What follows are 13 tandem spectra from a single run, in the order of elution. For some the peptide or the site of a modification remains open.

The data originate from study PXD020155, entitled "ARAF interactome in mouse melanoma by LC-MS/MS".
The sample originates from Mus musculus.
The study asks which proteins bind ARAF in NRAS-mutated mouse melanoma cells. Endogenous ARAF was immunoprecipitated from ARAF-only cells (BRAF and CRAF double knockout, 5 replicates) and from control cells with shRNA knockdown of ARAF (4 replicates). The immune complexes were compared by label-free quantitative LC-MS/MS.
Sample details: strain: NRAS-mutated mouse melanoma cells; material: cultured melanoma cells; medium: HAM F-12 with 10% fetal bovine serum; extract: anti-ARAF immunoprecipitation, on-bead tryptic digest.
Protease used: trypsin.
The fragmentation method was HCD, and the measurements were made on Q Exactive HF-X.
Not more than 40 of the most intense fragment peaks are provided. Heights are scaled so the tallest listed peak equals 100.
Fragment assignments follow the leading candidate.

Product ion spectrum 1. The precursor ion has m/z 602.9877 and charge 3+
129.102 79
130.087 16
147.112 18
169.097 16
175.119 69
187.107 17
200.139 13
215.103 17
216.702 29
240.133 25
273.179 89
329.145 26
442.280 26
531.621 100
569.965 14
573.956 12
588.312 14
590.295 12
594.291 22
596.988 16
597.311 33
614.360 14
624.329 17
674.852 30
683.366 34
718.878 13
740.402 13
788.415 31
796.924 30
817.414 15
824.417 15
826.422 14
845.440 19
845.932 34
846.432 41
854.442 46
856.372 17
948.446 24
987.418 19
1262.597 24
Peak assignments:
* 175.119 = y_1
* 187.107 = a_2
* 215.103 = b_2
* 273.179 = y_4(2+)
* 329.145 = b_3
* 531.621 = y_13(3+)
* 569.965 = y_14(3+)
* 596.988 = precursor-H2O(3+)
* 597.311 = precursor-NH3(3+)
* 624.329 = y_10-NH3(2+)
* 674.852 = y_11-NH3(2+)
* 683.366 = y_11(2+)
* 740.402 = y_6-NH3
* 788.415 = y_13-NH3(2+)
* 796.924 = y_13(2+)
* 845.440 = y_14-H2O(2+)
* 845.932 = y_14-NH3(2+)
* 846.432 = y_14-NH3(2+) 13C
* 854.442 = y_14(2+)
* 1262.597 = b_11
Putative peptide: VDNLTYRTSPDTLRR [fairly high, 90%]

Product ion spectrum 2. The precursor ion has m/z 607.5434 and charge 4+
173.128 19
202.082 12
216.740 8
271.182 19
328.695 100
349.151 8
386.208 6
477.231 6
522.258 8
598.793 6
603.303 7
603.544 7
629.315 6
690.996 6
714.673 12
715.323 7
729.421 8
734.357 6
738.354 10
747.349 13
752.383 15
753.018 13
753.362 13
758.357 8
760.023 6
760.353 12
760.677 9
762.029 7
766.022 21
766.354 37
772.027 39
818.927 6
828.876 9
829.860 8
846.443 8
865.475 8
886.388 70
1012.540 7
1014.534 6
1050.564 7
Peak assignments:
* 271.182 = y_4(2+)
* 328.695 = y_5(2+)
* 386.208 = y_6(2+)
* 753.018 = y_19(3+)
* 772.027 = y_20(3+)
* 828.876 = b_15(2+)
* 886.388 = b_16(2+)
Putative peptide: LGGDDEERESSLRPDDDRIPR [fairly high, 90%]
Probable second peptide in the scan: SNFLFKGDGTK (2+, m/z 607.31): b_2 202.082, b_3 349.151, y_5 477.231, y_8 865.475, y_9 1012.540

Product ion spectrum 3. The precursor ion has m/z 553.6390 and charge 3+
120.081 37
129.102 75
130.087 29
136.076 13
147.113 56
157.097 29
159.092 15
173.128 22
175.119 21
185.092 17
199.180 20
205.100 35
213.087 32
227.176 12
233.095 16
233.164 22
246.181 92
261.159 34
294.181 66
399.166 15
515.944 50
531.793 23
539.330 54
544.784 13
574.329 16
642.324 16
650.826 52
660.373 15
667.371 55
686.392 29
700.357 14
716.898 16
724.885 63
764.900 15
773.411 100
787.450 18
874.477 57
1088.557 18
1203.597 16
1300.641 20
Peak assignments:
* 120.081 = immonium F
* 129.102 = y_1-H2O
* 130.087 = y_1-NH3
* 147.113 = y_1
* 159.092 = immonium W
* 246.181 = y_2
* 399.166 = internal PDW
* 515.944 = y_12(3+)
* 574.329 = y_9(2+)
* 667.371 = y_10(2+)
* 724.885 = y_11(2+)
* 764.900 = y_12-NH3(2+)
* 773.411 = y_12(2+)
Putative peptide: IPDWFLNRQKDVK [high, 99%]

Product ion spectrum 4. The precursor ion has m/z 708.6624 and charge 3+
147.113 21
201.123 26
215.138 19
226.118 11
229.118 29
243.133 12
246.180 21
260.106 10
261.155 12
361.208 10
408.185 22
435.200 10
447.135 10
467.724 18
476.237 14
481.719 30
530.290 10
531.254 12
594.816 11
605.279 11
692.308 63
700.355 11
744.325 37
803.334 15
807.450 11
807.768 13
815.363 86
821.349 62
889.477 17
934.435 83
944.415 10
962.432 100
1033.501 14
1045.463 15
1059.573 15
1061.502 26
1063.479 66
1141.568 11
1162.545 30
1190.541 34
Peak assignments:
* 147.113 = y_1
* 201.123 = internal VE-CO
* 215.138 = internal EL-CO
* 229.118 = internal VE
* 243.133 = internal EL
* 246.180 = y_2
* 361.208 = y_3
* 408.185 = b_8(2+)
* 447.135 = internal SEDD
* 467.724 = y_8(2+)
* 476.237 = y_4
* 481.719 = b_9(2+)
* 531.254 = b_10(2+)
* 605.279 = y_5
* 692.308 = y_6
* 744.325 = b_7
* 803.334 = y_7-H2O
* 815.363 = b_8
* 821.349 = y_7
* 934.435 = y_8
* 944.415 = b_9-H2O
* 962.432 = b_9
* 1033.501 = a_10
* 1045.463 = y_9-H2O
* 1061.502 = b_10
* 1063.479 = y_9
* 1162.545 = y_10
* 1190.541 = b_11
Putative peptide: EGRQSGEAFVELESEDDVK [high, 99%]

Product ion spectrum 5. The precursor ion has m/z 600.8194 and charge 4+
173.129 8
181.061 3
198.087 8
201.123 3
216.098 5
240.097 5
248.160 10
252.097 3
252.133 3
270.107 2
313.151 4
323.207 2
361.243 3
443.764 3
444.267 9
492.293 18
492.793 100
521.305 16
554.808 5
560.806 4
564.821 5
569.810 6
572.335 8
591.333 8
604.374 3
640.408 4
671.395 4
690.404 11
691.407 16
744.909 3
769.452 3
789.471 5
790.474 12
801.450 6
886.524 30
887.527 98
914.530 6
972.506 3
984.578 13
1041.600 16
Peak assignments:
* 198.087 = b_2-H2O
* 216.098 = b_2
* 972.506 = y_18(2+)
Putative peptide: SQGAIQGRPPYAASAEEVAKELK [low, 60%]

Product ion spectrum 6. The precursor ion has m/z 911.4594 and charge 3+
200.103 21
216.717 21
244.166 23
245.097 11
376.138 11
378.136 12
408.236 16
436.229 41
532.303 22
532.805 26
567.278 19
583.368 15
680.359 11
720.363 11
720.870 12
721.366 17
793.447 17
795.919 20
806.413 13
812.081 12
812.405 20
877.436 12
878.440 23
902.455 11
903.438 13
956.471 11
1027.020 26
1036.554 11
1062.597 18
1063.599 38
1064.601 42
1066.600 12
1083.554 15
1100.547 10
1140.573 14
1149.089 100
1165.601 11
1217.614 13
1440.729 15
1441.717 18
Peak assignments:
* 200.103 = b_2
* 408.236 = a_4
* 436.229 = b_4
* 567.278 = y_4
* 680.359 = y_5
* 793.447 = y_6
* 806.413 = b_8
* 812.081 = y_20(3+)
* 877.436 = b_16(2+)
* 902.455 = b_9-H2O
* 903.438 = b_9-NH3
* 1027.020 = b_18(2+)
* 1036.554 = y_8
* 1083.554 = b_19(2+)
* 1100.547 = y_18(2+)
* 1140.573 = y_19-NH3(2+)
* 1149.089 = y_19(2+)
* 1217.614 = y_20(2+)
Putative peptide: AQVHPSSVNRDLQTYGWLLYQEK [fairly high, 90%]

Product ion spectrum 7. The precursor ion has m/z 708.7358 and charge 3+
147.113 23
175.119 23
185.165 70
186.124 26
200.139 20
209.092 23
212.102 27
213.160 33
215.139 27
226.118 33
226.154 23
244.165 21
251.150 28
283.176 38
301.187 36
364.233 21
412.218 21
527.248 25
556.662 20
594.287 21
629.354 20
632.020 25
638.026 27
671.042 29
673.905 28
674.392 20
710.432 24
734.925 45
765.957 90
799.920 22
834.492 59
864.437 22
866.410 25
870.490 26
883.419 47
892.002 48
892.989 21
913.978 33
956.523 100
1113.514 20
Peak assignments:
* 175.119 = y_1
* 185.165 = a_2
* 213.160 = b_2
* 594.287 = b_5
* 671.042 = y_17(3+)
* 673.905 = y_11(2+)
* 765.957 = y_13(2+)
* 834.492 = y_14(2+)
* 892.002 = y_15(2+)
* 956.523 = y_16(2+)
Putative peptide: LVEDHLAVQSLIRAYQIR [fairly high, 90%]

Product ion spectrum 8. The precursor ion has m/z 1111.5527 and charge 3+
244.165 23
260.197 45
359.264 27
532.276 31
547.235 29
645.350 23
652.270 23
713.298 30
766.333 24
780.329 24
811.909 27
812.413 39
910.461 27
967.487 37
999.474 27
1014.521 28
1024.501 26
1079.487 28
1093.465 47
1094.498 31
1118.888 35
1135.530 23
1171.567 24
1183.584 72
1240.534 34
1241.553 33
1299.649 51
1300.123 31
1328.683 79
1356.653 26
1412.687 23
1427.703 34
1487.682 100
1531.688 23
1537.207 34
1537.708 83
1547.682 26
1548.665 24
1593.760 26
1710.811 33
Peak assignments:
* 260.197 = y_2
* 359.264 = y_3
* 811.909 = y_14(2+)
* 812.413 = y_14(2+) 13C
* 910.461 = b_8
* 967.487 = y_8
* 1024.501 = b_9
* 1171.567 = b_10
* 1183.584 = b_21(2+)
* 1299.649 = b_11
* 1356.653 = b_24(2+)
* 1427.703 = b_12
* 1487.682 = b_26(2+)
* 1537.207 = b_27(2+)
* 1537.708 = b_27(2+) 13C
* 1593.760 = b_28(2+)
* 1710.811 = b_15
Putative peptide: RSLGYAYVNFQQPADAERALDTMNFDVIK [fairly high, 90%]

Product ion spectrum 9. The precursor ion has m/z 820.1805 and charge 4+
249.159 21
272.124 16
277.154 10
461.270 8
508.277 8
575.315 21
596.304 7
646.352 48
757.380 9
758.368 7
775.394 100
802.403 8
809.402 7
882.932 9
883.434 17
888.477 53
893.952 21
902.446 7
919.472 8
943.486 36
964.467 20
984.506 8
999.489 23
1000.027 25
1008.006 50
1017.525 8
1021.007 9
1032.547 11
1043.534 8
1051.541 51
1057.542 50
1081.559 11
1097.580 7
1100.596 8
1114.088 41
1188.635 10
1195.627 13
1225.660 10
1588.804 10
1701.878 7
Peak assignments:
* 249.159 = internal IY-CO
* 277.154 = internal IY
* 461.270 = y_5
* 508.277 = b_5-H2O
* 575.315 = y_6
* 646.352 = y_7
* 757.380 = y_8-H2O
* 758.368 = y_8-NH3
* 775.394 = y_8
* 802.403 = b_7
* 809.402 = y_16-H2O(2+)
* 888.477 = y_9
* 984.506 = b_9-H2O
* 999.489 = b_18-NH3(2+)
* 1008.006 = b_18(2+)
* 1051.541 = y_10
* 1057.542 = b_19(2+)
* 1114.088 = b_20(2+)
Putative peptide: LDPSIFESLQKERVEAGDVIYIEANSGAVK [fairly high, 90%]
Probable second peptide in the scan: DGVFLYFEDNAGVIVNNKGEMK (3+, m/z 820.40): b_3 272.124, y_8 919.472, y_9 1032.547, y_11 1188.635

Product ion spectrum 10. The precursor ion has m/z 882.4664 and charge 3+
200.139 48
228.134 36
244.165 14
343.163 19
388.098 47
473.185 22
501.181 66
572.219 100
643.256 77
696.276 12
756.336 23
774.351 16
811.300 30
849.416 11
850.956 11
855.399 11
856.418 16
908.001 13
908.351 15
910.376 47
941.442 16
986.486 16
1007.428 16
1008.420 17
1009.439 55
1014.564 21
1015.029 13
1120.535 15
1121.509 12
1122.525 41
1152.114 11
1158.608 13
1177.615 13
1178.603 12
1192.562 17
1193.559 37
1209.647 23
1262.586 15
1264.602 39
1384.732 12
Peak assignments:
* 200.139 = a_2
* 228.134 = b_2
* 244.165 = y_2
* 343.163 = b_3
* 850.956 = y_16(2+)
* 986.486 = b_18-NH3(2+)
* 1014.564 = y_19(2+)
* 1152.114 = y_21(2+)
* 1209.647 = y_22(2+)
Putative peptide: NLDFQDVLDKLADM[Oxidation]GIAIRVASPK [low, 60%]

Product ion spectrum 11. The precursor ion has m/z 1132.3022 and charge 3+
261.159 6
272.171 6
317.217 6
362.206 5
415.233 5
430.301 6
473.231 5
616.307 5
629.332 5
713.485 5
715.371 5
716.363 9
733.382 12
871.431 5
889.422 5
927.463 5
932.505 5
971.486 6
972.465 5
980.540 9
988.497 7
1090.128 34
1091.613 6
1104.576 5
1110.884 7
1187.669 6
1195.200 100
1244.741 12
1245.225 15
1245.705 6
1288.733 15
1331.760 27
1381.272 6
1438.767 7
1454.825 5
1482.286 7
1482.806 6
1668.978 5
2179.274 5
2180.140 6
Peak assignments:
* 261.159 = b_2
* 317.217 = y_3
* 362.206 = b_3
* 415.233 = b_4-H2O
* 430.301 = y_4
* 616.307 = b_6-H2O
* 713.485 = y_7
* 715.371 = b_7-H2O
* 716.363 = b_7-NH3
* 733.382 = b_7
* 988.497 = b_10-H2O
* 1090.128 = y_21(2+)
* 1195.200 = y_23(2+)
* 1244.741 = y_24(2+)
* 1331.760 = y_26(2+)
* 1381.272 = y_27(2+)
* 1668.978 = y_16
* 2179.274 = y_21
Putative peptide: IFTASNVSSVPLPAENVTITAGQRIDLAVLLGK [fairly high, 90%]

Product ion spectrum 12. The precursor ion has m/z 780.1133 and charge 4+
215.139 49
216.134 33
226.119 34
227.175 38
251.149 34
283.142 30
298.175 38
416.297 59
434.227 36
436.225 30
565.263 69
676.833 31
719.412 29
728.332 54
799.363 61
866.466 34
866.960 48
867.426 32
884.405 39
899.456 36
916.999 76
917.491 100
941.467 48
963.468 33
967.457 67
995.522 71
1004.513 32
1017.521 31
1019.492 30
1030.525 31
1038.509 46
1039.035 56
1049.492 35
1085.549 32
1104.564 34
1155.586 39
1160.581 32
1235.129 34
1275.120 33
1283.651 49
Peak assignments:
* 227.175 = b_2
* 283.142 = y_5(2+)
* 434.227 = y_4
* 565.263 = y_5
* 728.332 = y_6
* 799.363 = y_7
* 967.457 = y_17(2+)
Putative peptide: LISWYDNEYGYSNRVVDLMAYMASKE [low, 60%]

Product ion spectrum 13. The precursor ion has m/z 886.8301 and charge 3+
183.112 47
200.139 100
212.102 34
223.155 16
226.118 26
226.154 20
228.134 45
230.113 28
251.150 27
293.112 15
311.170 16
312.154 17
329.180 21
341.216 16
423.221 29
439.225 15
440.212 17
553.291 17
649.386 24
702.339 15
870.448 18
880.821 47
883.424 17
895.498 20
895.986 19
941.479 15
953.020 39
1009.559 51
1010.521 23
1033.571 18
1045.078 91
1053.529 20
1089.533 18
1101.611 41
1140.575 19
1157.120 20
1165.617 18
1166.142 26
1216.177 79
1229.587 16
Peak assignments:
* 200.139 = a_2
* 212.102 = internal TQ-H2O
* 228.134 = b_2
* 230.113 = internal TQ
* 311.170 = b_3-H2O
* 312.154 = b_3-NH3
* 329.180 = b_3
* 423.221 = y_3
* 439.225 = b_4-H2O
* 440.212 = b_4-NH3
* 553.291 = b_5-NH3
* 649.386 = y_5
* 880.821 = precursor-H2O(3+)
* 895.498 = y_15(2+)
* 953.020 = y_16(2+)
* 1009.559 = y_17(2+)
* 1045.078 = y_18(2+)
* 1101.611 = y_19(2+)
* 1157.120 = y_20-NH3(2+)
* 1216.177 = y_21(2+)
Putative peptide: QVTQLAIDTEERLKGVIDLIFEK [fairly high, 90%]